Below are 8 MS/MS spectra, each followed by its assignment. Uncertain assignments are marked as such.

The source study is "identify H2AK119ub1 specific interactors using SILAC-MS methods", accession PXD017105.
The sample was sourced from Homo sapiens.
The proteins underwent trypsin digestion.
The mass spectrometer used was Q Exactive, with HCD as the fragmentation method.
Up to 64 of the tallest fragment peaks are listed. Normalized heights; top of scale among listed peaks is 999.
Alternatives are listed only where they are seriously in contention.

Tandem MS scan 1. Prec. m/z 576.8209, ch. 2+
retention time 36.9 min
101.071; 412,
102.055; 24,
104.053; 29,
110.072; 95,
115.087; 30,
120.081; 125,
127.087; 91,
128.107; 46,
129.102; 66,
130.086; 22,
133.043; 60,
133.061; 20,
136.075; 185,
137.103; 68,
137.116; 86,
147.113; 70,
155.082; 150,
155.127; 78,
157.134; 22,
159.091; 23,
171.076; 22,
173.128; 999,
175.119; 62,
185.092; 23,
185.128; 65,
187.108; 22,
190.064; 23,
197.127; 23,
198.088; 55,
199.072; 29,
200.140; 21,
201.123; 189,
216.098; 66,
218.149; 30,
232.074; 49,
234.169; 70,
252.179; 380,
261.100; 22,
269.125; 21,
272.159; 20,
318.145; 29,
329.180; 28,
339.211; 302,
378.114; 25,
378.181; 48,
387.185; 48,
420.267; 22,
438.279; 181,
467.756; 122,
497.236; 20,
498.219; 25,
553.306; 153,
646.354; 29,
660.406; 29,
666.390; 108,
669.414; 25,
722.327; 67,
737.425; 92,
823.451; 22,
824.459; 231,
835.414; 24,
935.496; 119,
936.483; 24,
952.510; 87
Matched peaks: 101.071 immonium Q | 137.116 y1-H2O | 155.127 y1 | 157.134 internal-AL-CO | 173.128 a2 | 185.092 internal-SP | 185.128 internal-AL | 187.108 internal-VS | 198.088 internal-QS-H2O | 201.123 b2 | 216.098 internal-QS | 234.169 y2-H2O | 252.179 y2 | 272.159 internal-SAL | 329.180 b3 | 339.211 y3 | 387.185 internal-SALD | 420.267 y4-H2O | 438.279 y4 | 467.756 y9-H2O 2+ | 553.306 y5 | 666.390 y6 | 737.425 y7 | 824.459 y8 | 935.496 y9-NH3 | 952.510 y9
Best match: SLQSALDVSPK(+8.01), probability 99%
Formula: C43[13C]6H85N11[15N]2O18
Mass error: -0.4 ppm
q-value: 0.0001
Neutral mass: 1151.627 Da

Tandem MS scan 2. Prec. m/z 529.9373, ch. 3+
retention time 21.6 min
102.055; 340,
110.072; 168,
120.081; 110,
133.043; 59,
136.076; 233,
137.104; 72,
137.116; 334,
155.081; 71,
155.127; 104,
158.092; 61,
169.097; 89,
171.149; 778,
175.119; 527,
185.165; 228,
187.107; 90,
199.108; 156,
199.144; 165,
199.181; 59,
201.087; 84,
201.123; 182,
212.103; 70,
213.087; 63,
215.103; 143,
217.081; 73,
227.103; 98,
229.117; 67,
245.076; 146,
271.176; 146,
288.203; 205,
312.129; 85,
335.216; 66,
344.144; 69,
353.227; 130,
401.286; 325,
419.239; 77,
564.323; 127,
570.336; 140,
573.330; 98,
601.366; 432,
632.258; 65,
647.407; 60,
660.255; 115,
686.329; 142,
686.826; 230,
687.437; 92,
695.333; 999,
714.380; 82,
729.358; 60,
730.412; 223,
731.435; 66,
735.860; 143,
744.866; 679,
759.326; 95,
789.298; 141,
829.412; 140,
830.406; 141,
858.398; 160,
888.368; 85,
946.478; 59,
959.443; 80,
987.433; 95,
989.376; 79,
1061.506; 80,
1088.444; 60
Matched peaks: 102.055 immonium E | 158.092 y1-NH3 | 171.149 a2 | 175.119 y1 | 199.144 b2 | 201.087 internal-EA | 217.081 internal-SE | 271.176 y2-NH3 | 288.203 y2 | 401.286 y3 | 601.366 y5 | 686.329 y11-H2O 2+ | 686.826 y11-NH3 2+ | 695.333 y11 2+ | 729.358 b6 | 730.412 y6 | 735.860 y12-H2O 2+ | 744.866 y12 2+ | 858.398 b7 | 946.478 y8 | 959.443 a8 | 987.433 b8 | 1061.506 y9
Best match: VVD(+57.02)RDSEEAEIIR, probability 55%; else VVDRD(+57.02)SEEAEIIR, probability 15%; else something else, probability 30%
Neutral mass: 1586.790 Da

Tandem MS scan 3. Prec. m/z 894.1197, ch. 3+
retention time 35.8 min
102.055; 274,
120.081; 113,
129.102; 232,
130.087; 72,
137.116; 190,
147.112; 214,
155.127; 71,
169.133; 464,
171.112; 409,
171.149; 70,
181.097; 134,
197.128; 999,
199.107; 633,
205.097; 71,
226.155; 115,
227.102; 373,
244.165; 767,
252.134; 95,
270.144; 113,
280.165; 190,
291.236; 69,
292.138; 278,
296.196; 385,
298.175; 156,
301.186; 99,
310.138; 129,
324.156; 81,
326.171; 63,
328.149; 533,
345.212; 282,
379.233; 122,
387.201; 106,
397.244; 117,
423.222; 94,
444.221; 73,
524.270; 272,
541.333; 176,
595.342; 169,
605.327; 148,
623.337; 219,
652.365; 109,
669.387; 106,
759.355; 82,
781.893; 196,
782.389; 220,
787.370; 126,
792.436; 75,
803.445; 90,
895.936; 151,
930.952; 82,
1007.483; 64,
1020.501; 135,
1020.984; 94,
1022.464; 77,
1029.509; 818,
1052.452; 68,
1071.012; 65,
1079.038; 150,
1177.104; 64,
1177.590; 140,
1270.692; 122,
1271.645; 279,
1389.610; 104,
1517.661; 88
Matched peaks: 102.055 immonium E | 129.102 y1-H2O | 130.087 y1-NH3 | 147.112 y1 | 169.133 internal-PV-CO | 171.112 a2 | 181.097 b2-H2O | 197.128 internal-PV | 199.107 b2 | 226.155 y2-H2O | 227.102 internal-PE | 244.165 y2 | 252.134 internal-PTA-H2O | 270.144 internal-PTA | 280.165 internal-VPT-H2O | 292.138 internal-PH(+57.02) | 296.196 internal-PVV | 298.175 internal-VPT | 310.138 b3-H2O | 324.156 internal-PEP | 326.171 internal-EPV | 328.149 b3 | 345.212 y3 | 397.244 internal-VVPT | 423.222 internal-PEPV | 524.270 b5 | 541.333 y5 | 595.342 a6 | 605.327 b6-H2O | 623.337 b6 | 652.365 y6-NH3 | 669.387 y6 | 781.893 y14 2+ | 782.389 y14 2+ 13C | 1020.501 y19-H2O 2+ | 1029.509 y19 2+ | 1079.038 y20 2+ | 1177.104 y22 2+ | 1271.645 y12
Best match: TPEPVVPTAPEPH(+57.02)PTTSTDQPVTPK, probability 35%; else something else, probability 65%
Neutral mass: 2679.337 Da

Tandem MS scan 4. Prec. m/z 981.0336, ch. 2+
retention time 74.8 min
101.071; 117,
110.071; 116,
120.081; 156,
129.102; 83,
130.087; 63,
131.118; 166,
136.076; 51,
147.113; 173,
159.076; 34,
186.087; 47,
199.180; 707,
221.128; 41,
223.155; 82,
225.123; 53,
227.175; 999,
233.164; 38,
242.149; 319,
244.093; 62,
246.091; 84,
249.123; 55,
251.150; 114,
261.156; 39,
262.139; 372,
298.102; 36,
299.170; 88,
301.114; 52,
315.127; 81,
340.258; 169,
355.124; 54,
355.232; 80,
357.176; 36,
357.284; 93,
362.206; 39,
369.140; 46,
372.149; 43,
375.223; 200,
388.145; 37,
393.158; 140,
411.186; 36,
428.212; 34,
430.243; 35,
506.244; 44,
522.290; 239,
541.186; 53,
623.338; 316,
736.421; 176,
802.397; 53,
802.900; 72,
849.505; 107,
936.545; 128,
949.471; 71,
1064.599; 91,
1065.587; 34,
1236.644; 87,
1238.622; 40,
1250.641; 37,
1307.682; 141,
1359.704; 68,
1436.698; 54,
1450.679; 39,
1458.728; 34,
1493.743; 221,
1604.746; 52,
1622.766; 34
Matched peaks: 101.071 immonium Q | 120.081 immonium F | 129.102 y1-H2O | 130.087 y1-NH3 | 147.113 y1 | 186.087 internal-QG | 199.180 a2 | 221.128 internal-TF-CO | 227.175 b2 | 242.149 internal-LQ | 244.093 internal-AD(+57.02) | 249.123 internal-TF | 262.139 y2 | 299.170 internal-LQG | 301.114 internal-D(+57.02)Q | 315.127 internal-QGE | 340.258 b3 | 355.232 internal-LLQ | 362.206 internal-LTF | 372.149 internal-AD(+57.02)Q | 375.223 y3 | 388.145 internal-D(+57.02)QS | 428.212 internal-LQGE | 522.290 y4 | 623.338 y5 | 736.421 y6 | 802.397 y14-H2O 2+ | 802.900 y14-H2O 2+ 13C | 849.505 y7 | 936.545 y8 | 1064.599 y9 | 1236.644 y10 | 1307.682 y11 | 1493.743 y13
Best match: LLLQGEAD(+57.02)QSLLTFIDK, probability 75%; else something else, probability 25%
Neutral mass: 1960.053 Da

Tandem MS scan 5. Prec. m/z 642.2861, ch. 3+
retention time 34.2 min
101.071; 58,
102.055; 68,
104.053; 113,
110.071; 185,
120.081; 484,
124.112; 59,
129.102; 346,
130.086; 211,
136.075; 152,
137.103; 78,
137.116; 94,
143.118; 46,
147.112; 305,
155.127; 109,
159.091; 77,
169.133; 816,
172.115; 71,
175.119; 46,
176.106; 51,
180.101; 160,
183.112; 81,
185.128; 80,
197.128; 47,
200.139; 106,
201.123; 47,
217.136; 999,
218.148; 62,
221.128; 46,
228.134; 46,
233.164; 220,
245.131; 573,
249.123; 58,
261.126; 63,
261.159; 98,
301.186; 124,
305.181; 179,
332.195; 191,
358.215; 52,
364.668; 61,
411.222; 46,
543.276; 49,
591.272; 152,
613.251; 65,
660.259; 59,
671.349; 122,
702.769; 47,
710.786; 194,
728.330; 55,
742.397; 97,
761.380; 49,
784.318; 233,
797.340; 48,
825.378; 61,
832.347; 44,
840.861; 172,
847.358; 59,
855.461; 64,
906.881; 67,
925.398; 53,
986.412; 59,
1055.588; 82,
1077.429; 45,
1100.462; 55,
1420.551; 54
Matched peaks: 102.055 immonium E | 104.053 immonium M | 110.071 immonium H | 120.081 immonium F | 129.102 y1-H2O | 130.086 y1-NH3 | 147.112 y1 | 200.139 y2-H2O | 201.123 y2-NH3 | 217.136 a2 | 218.148 y2 | 221.128 internal-FT-CO | 233.164 internal-LF-CO | 245.131 b2 | 249.123 internal-FT | 261.159 internal-LF | 305.181 y3 | 358.215 b3 | 364.668 y7 2+ | 591.272 y6 | 660.259 y12 2+ | 710.786 y13 2+ | 728.330 y7 | 784.318 y14 2+ | 825.378 y8 | 832.347 y15-NH3 2+ | 840.861 y15 2+ | 986.412 b8 | 1100.462 b9 | 1420.551 y13
Best match: IMLFTNEDNPHGNDSAK, carrying a sodium ion in place of a proton (+21.982 Da) at an undetermined site, probability 90%
Neutral mass: 1923.836 Da

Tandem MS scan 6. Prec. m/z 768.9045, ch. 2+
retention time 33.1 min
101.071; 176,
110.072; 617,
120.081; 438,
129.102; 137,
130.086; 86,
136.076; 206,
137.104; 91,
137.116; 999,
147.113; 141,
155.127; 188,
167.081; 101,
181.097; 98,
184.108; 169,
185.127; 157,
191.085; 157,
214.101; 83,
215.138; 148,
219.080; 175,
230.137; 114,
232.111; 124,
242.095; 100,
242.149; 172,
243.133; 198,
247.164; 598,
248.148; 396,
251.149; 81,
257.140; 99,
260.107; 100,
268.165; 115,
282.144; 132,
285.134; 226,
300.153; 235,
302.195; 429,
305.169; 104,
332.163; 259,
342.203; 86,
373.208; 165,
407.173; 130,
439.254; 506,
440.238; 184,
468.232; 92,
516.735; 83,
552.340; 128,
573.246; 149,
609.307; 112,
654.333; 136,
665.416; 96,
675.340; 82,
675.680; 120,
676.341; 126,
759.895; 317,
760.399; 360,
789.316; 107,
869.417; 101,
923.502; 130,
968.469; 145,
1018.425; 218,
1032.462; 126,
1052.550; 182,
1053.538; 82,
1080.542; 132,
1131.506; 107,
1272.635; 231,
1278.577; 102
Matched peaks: 101.071 a1 | 110.072 immonium H | 120.081 immonium F | 136.076 immonium Y | 137.116 y1-H2O | 155.127 y1 | 215.138 internal-EI-CO | 243.133 internal-EI | 247.164 b2-H2O | 248.148 b2-NH3 | 251.149 internal-IH | 257.140 internal-HF-CO | 285.134 internal-HF | 302.195 y2 | 305.169 b3-NH3 | 439.254 y3 | 468.232 b4-NH3 | 552.340 y4 | 609.307 b10-H2O 2+ | 665.416 y5 | 759.895 p-H2O 2+ | 760.399 p-H2O 2+ 13C | 923.502 y7 | 1052.550 y8 | 1080.542 b9-H2O | 1272.635 y10
Best match: QK(+8.01)GYEEEIIHFK(+8.01), probability 99%
Formula: C58[13C]12H105N13[15N]4O21
Mass error: -0.7 ppm
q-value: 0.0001
Neutral mass: 1535.794 Da

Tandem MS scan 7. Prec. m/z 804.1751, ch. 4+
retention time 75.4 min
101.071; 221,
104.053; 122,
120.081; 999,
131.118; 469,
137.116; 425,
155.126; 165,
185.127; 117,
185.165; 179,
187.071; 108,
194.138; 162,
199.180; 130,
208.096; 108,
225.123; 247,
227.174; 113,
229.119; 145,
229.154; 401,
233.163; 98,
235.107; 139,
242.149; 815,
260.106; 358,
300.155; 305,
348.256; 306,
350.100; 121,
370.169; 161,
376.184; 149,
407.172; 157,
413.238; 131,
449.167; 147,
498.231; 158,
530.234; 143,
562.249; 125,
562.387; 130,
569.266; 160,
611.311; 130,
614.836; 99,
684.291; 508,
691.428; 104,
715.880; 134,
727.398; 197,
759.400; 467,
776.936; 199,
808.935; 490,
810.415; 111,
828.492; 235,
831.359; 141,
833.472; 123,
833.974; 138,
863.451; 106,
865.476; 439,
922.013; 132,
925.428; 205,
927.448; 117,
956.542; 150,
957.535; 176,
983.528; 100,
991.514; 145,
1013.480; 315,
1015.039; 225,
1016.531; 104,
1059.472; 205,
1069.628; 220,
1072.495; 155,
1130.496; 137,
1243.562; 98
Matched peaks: 101.071 immonium Q | 104.053 immonium M | 120.081 immonium F | 137.116 y1-H2O | 155.126 y1 | 185.127 internal-AL | 187.071 internal-AD | 194.138 internal-GK(+8.01) | 199.180 internal-LI-CO | 225.123 b2-NH3 | 227.174 internal-LI | 229.119 internal-LD | 242.149 b2 | 300.155 internal-LDA | 348.256 y3 | 350.100 internal-SM(+15.99)D | 370.169 internal-QPGS | 376.184 internal-DFL | 413.238 internal-LDAL | 449.167 internal-VSM(+15.99)D | 498.231 internal-PGSQQ | 562.387 y5 | 569.266 internal-PGSQQA | 611.311 b6 | 691.428 y6 | 715.880 y12 2+ | 727.398 y13-CH4SO 2+ | 759.400 y13 2+ | 776.936 y14-CH4SO 2+ | 808.935 y14 2+ | 810.415 b8 | 828.492 y7 | 833.472 y15-CH4SO 2+ | 833.974 y15-CH4SO 2+ 13C | 865.476 y15 2+ | 922.013 y16 2+ | 925.428 b9 | 956.542 y8 | 957.535 y17 2+ | 991.514 y27 3+ | 1015.039 y18 2+ | 1069.628 y9 | 1072.495 b10
Best match: IQPGSQQADFLDALIVSM(+15.99)DVIQHETIGK(+8.01)K(+8.01), probability 99%
Formula: C128[13C]12H229N33[15N]4O46S
Mass error: -0.3 ppm
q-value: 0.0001
Neutral mass: 3212.671 Da

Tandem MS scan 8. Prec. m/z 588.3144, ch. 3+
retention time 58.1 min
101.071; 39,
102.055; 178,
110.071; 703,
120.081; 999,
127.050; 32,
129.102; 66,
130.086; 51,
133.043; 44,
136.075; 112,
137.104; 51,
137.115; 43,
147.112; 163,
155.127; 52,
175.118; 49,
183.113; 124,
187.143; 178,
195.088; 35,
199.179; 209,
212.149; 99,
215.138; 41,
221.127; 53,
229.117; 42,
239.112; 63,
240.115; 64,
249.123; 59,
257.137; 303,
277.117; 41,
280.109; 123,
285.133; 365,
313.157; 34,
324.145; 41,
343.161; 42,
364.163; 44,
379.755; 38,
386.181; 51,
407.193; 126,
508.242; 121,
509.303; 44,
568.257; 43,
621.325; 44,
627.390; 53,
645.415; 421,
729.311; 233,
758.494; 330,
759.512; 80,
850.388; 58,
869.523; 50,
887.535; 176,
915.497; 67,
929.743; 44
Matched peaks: 102.055 immonium E | 110.071 immonium H | 120.081 immonium F | 137.115 y1-H2O | 155.127 y1 | 187.143 internal-TI-CO | 212.149 y2 | 215.138 internal-TI | 221.127 internal-FT-CO | 229.117 internal-ID | 249.123 internal-FT | 257.137 a2 | 277.117 internal-FE | 285.133 b2 | 379.755 y7 2+ | 386.181 b3 | 509.303 y9-NH3 2+ | 645.415 y6 | 729.311 b6 | 758.494 y7 | 869.523 y8-H2O | 887.535 y8
Best match: HFTIDDFEIGR(+10.01)PLGK(+8.01), probability 99%
Formula: C68[13C]12H121N15[15N]6O23
Mass error: +2.5 ppm
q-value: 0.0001
Neutral mass: 1761.921 Da